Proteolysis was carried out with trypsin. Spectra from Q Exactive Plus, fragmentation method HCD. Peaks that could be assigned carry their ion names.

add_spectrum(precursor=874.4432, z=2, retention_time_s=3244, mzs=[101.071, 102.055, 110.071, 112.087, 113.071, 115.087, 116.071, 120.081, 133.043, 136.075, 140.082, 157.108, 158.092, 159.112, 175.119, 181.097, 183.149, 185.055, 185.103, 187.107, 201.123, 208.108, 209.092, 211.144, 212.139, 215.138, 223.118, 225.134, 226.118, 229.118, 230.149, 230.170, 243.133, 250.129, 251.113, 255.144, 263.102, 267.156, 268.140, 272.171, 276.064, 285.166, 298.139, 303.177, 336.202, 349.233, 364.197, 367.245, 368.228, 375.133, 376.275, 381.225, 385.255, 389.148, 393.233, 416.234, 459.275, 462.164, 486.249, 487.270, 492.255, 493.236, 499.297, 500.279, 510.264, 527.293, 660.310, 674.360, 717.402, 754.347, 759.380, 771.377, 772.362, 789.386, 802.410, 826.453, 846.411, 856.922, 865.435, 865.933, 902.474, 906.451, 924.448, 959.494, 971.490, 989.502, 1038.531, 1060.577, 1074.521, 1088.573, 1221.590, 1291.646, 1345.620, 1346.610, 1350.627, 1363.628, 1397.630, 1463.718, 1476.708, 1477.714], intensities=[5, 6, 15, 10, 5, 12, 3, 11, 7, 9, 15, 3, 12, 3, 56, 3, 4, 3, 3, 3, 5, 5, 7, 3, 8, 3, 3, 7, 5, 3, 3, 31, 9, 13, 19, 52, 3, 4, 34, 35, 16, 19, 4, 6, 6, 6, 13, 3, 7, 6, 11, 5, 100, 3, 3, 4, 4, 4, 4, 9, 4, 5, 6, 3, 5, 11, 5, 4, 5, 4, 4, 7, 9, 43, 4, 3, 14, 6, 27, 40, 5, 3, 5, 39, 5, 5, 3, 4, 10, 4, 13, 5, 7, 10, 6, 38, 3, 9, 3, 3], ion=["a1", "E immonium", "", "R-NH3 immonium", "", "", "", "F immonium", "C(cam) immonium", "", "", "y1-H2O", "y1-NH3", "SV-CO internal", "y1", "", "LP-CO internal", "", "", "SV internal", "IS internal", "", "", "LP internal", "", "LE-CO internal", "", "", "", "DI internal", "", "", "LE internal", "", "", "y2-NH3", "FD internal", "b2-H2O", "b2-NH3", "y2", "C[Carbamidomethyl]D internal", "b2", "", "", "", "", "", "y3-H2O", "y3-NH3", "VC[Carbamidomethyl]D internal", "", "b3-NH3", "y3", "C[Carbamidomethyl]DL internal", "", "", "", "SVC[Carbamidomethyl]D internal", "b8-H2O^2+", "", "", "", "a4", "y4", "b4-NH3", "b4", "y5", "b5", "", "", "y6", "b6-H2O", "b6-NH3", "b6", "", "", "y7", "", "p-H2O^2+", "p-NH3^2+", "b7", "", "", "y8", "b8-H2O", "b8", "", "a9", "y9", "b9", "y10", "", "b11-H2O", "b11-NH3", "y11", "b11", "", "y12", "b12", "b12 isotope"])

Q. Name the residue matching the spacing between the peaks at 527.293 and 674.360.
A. Taking the difference yields 147.067, in agreement with phenylalanine (F), residue mass 147.068.

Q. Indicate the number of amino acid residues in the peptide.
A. 14 residues in total.

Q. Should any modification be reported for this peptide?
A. Yes, the following: carbamidomethylation on C10.

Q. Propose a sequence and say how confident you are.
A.
1. QRLEFDISVC[Carbamidomethyl]DLPR: 0.99

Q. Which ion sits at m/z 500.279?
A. m/z 500.279 is labelled y4, which refers to the last 4 residues (DLPR), charge 1+.

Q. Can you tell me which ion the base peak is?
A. m/z 385.255 = y3; the last 3 residues (LPR), charge 1+.

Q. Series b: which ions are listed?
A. b2, b4, b5, b6, b7, b8, b9, b11 and b12.